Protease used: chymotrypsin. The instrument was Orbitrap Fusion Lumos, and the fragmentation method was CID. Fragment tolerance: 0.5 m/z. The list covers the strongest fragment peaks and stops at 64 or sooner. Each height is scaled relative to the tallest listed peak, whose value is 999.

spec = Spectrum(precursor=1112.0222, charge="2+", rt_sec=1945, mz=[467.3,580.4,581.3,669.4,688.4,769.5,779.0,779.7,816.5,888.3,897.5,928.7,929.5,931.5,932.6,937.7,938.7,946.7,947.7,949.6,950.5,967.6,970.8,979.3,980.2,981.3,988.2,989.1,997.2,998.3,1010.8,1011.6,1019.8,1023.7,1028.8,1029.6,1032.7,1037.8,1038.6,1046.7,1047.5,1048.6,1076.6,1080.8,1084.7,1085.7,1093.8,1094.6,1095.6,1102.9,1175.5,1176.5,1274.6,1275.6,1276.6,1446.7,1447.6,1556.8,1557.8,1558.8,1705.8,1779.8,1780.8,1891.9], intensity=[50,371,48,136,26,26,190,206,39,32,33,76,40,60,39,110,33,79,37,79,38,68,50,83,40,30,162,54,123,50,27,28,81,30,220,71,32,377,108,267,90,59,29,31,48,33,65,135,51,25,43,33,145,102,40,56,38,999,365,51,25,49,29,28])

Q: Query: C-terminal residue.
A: Leucine or isoleucine, written L/I.

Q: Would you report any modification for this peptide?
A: Modifications to report: none.

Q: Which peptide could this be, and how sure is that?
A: VDMSRVQDDEVGDGTTSVTVL (almost certain, 99%)

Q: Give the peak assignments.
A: b6 688.4, b7 816.5, b18-H2O 2+ 937.7, y10 949.6, y10 13C 950.5, b19-H2O 2+ 988.2, b19 2+ 997.2, b20-H2O 2+ 1037.8, b9 or b20 2+ 1046.7, b10 1175.5, b10 13C 1176.5, b11 1274.6, b11 13C 1275.6, b13 1446.7, b13 13C 1447.6, b16 1705.8, b18 1891.9

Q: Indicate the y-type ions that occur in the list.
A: y10.

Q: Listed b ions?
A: b6, b7, b10, b11, b13, b16, b18 and b19.

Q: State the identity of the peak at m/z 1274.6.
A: The ion at m/z 1274.6 is b11, corresponding to the first 11 residues (VDMSRVQDDEV), charge 1+.